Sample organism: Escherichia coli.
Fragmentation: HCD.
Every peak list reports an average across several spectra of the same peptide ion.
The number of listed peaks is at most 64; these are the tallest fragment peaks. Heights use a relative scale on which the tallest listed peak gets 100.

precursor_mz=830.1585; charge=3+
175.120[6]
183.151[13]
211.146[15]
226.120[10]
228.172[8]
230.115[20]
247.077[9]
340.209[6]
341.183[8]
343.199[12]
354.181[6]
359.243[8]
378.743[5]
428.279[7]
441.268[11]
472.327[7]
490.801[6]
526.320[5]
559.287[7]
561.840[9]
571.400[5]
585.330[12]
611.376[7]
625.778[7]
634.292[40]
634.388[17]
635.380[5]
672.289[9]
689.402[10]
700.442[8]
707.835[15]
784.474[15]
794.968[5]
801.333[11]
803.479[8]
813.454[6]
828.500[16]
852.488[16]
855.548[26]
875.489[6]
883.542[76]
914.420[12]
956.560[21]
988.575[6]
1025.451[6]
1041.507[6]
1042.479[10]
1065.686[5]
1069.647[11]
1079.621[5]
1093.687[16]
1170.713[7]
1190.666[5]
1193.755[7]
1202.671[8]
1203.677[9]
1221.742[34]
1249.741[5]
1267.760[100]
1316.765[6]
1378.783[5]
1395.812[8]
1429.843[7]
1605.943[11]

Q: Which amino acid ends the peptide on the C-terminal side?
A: R, arginine.

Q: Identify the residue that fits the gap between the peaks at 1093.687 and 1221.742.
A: Delta = 128.055; match: glutamine (Q) (residue mass 128.059).

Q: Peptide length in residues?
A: A total of 22 residues.

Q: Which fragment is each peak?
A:
y11: 1267.760
b8: 883.542
b11: 1221.742
a8: 855.548
y8: 956.560
b10: 1093.687
y7: 828.500
b7: 784.474
internal PL: 211.146
internal PL-CO: 183.151
internal TLQ: 343.199
y14: 1605.943
y9: 1069.647
internal QP: 226.120
y12-H2O²⁺: 689.402
y6: 700.442
y12: 1395.812
y3: 359.243
y14²⁺: 803.479
a11: 1193.755
y4: 472.327
b11²⁺: 611.376
y1: 175.120
b9²⁺: 490.801
y12-NH3: 1378.783
y5: 571.400
y11-H2O: 1249.741
y14-NH3²⁺: 794.968
y9-H2O²⁺: 526.320
a10: 1065.686

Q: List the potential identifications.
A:
  RKSEVLAVPLQPTLQQEVILAR | 99%

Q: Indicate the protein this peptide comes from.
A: Lipoprotein NlpI (nlpI, P0AFB1), residues 25 to 46.

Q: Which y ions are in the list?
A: y1, y3, y4, y5, y6, y7, y8, y9, y11, y12 and y14.

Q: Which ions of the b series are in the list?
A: b7, b8, b9, b10 and b11.

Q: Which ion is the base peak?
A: The peak at m/z 1267.760 comes from y11, that is, the last 11 residues (PTLQQEVILAR), charge 1+.